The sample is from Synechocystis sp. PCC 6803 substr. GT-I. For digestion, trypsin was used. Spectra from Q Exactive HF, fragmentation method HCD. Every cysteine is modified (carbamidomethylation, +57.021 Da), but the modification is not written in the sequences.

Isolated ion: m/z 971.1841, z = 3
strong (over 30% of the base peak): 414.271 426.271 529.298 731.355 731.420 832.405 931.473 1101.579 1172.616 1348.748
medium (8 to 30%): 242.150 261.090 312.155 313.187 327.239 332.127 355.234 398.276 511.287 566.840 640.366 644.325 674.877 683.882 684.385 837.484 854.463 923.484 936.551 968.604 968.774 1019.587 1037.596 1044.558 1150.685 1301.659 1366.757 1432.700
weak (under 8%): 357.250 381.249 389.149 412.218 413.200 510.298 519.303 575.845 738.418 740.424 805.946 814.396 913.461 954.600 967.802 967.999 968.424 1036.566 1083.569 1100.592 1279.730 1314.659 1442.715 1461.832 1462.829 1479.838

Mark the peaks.
242.150 b3; 261.090 internal ME; 313.187 internal AGLA; 327.239 a4; 332.127 internal MEA; 355.234 b4; 357.250 y3; 389.149 internal MEAG; 398.276 a5; 412.218 internal PNTV; 414.271 y4; 426.271 b5; 511.287 y5-H2O; 529.298 y5; 644.325 y6; 731.355 y7; 738.418 b8; 814.396 y8-H2O; 832.405 y8; 837.484 b9; 913.461 y9-H2O; 931.473 y9; 936.551 b10; 1019.587 b11-H2O; 1037.596 b11; 1044.558 y10; 1083.569 y11-H2O; 1101.579 y11; 1150.685 b12; 1172.616 y12; 1279.730 b13; 1301.659 y13; 1348.748 b14-H2O; 1366.757 b14; 1432.700 y14; 1461.832 b15-H2O; 1462.829 b15-H2O M+1; 1479.838 b15

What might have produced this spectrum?
LAGLAPNTVVTLESLMEAGIVTSN(deam)DGPLK
Est. probability: 0.99

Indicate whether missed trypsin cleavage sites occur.
None were missed.